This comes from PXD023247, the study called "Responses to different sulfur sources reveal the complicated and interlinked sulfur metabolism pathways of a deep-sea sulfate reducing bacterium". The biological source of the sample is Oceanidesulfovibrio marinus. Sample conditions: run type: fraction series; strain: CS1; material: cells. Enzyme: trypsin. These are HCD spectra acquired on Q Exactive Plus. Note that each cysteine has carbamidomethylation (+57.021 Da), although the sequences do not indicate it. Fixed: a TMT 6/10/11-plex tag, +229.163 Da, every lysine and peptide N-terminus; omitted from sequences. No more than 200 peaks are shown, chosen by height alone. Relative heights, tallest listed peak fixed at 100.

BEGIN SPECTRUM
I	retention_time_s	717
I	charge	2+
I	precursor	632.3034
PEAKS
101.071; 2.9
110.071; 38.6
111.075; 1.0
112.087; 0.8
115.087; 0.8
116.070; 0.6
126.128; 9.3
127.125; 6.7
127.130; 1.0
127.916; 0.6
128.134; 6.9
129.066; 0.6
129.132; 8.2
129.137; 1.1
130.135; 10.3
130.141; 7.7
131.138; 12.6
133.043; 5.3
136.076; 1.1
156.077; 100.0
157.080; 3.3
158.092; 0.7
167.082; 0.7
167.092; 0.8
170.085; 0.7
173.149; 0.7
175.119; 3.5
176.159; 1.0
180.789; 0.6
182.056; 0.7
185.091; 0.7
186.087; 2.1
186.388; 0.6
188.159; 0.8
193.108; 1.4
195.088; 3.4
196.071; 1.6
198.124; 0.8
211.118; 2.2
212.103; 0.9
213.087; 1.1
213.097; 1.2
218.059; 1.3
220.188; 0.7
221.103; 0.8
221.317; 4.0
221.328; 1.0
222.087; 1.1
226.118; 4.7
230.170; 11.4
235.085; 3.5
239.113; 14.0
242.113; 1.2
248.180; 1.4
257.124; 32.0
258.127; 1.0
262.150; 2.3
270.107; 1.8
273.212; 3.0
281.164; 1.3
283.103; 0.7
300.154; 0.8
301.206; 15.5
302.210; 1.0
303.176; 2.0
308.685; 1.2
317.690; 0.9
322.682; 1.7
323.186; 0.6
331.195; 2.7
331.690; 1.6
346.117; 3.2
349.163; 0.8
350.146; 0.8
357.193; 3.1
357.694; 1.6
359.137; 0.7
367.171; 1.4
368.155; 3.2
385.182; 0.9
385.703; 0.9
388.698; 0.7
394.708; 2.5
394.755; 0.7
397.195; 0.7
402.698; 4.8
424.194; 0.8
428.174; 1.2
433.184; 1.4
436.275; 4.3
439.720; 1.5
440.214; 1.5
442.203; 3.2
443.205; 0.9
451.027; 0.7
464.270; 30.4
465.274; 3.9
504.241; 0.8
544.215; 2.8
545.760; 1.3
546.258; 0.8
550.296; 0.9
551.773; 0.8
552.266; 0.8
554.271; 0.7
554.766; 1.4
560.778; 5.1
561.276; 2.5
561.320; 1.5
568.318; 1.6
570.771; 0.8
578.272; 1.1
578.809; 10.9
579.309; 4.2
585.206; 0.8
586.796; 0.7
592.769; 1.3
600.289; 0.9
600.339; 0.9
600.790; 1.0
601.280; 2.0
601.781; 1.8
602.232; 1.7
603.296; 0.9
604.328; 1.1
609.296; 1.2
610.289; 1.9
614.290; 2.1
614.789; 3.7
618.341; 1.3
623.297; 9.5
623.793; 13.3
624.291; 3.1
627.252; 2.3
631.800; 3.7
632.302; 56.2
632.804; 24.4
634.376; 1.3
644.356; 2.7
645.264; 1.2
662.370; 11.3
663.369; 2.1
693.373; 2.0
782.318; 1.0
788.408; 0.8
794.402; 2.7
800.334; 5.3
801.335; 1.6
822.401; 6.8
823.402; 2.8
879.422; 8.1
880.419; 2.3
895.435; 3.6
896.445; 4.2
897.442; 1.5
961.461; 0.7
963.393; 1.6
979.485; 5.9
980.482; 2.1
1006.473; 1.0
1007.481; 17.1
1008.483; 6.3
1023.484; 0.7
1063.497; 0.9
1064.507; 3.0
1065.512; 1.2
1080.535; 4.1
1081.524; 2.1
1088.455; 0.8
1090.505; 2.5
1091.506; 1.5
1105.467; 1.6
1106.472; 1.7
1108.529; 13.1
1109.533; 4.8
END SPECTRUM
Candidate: AYPTCGQTH 0.99
Formula: C51[13C]4H83N14[15N]O17S
Calculated monoisotopic mass: 1262.5917 Da
Precursor mass error: +0.5 ppm
Intensity explained: 76%
Backbone bonds with an ion: 8 of 8
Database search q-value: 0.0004
Protein: MmgE/PrpD family protein (DQK91_02570, A0A6P1ZNL8)
Position in protein: 269-277
Species: Oceanidesulfovibrio marinus
Termini: one end was not made by the enzyme
Residues the ladder does not order: none
Peak assignments:
ion	m/z
immonium Q	101.071
immonium H	110.071
immonium H M+1	111.075
reporter ion	126.128
reporter ion	127.125
reporter ion	127.130
reporter ion	128.134
reporter ion	129.132
reporter ion	129.137
reporter ion	130.135
reporter ion	130.141
reporter ion	131.138
immonium C(cam)	133.043
immonium Y	136.076
y1	156.077
y1 M+1	157.080
int. GQ-CO	158.092
int. GQ	186.087
int. CG	218.059
cleaved tag	230.170
y2-H2O	239.113
y2	257.124
y2 M+1	258.127
a1	273.212
b1	301.206
b1 M+1	302.210
int. CGQ	346.117
int. PTC	359.137
y3-H2O	367.171
y3-NH3	368.155
y3	385.182
y4-H2O	424.194
a2	436.275
y4	442.203
y4 M+1	443.205
b2	464.270
b2 M+1	465.274
int. PTCGQ	544.215
b3	561.320
y5-NH3	585.206
y5	602.232
p-H2O²⁺	623.297
p-NH3²⁺	623.793
p-NH3²⁺ M+1	624.291
p²⁺	632.302
p²⁺ M+1	632.804
a4	634.376
b4-H2O	644.356
int. PTCGQT	645.264
b4	662.370
b4 M+1	663.369
y7-H2O	782.318
a5	794.402
y7	800.334
y7 M+1	801.335
b5	822.401
b5 M+1	823.402
b6	879.422
b6 M+1	880.419
y8	963.393
a7	979.485
a7 M+1	980.482
b7	1007.481
b7 M+1	1008.483
a8	1080.535
b8	1108.529
b8 M+1	1109.533